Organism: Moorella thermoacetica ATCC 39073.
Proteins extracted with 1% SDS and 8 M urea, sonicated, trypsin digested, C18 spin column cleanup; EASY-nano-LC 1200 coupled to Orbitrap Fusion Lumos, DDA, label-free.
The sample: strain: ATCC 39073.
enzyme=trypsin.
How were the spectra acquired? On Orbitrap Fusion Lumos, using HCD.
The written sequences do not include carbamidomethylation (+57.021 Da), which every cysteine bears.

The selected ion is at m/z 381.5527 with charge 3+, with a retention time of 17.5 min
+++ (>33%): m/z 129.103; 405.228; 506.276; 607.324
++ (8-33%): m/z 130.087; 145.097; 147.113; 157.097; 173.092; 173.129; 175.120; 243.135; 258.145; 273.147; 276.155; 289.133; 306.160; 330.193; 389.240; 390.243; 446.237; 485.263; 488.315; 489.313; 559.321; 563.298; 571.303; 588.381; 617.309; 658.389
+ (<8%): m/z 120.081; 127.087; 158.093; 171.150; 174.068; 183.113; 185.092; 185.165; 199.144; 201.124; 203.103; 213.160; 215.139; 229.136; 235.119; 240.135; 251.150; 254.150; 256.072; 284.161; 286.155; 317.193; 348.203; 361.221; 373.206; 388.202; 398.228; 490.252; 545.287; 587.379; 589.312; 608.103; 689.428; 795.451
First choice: HPLHVLEAAR (0.99)
Precursor error: +0.6 ppm; Matched intensity: 17%; Cleavages seen: 7 of 9; Measured neutral mass: 1141.636 Da
Assigned peaks: 158.093 (y1-NH3) | 175.120 (y1) | 235.119 (b2) | 243.135 (b4++) | 317.193 (y3) | 330.193 (b3-H2O) | 348.203 (b3) | 398.228 (y7++) | 446.237 (y4) | 485.263 (b4) | 559.321 (y5) | 658.389 (y6) | 795.451 (y7)
Probable second peptide in the scan: GVTTVMR (2+, m/z 382.21): 157.097 (b2) | 258.145 (b3) | 306.160 (y2) | 405.228 (y3) | 506.276 (y4) | 607.324 (y5)